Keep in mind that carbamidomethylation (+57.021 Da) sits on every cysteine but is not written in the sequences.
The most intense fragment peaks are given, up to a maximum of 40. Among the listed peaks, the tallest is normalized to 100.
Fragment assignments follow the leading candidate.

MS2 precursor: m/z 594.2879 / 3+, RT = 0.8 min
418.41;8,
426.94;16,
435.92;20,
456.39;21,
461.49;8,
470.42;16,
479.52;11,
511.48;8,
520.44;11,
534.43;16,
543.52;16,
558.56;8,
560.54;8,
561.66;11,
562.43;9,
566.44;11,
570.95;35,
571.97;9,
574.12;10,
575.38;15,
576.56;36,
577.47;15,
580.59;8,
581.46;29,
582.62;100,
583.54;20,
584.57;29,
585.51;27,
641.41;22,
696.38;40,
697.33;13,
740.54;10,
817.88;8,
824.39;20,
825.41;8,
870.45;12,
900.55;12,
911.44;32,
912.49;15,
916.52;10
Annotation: 581.46 (y5), 696.38 (y6 +D), 824.39 (y7 +Q), 911.44 (y8 +S), 456.39 (y8++), 520.44 (y9++ +Q), 570.95 (y10++ +T), 641.41 (b5), 870.45 (b7 +TQ), 435.92 (b7++), 479.52 (b8++ +S), 543.52 (b9++ +Q), 817.88 (b14++), 426.94 (b7-H2O++), 470.42 (b8-H2O++), 534.43 (b9-H2O++), 697.33 (y6 isotope), 825.41 (y7 isotope), 912.49 (y8 isotope)
Proposed peptide: [+42.0106]-LKDLETQSQDGTFEK
Match confidence: uncertain, 60%

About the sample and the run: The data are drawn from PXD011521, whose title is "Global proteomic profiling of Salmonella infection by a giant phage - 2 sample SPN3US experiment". Proteolytic enzyme: trypsin. Acquisition was done on LTQ Orbitrap Velos. Expect fragment mass errors of up to 0.5 m/z.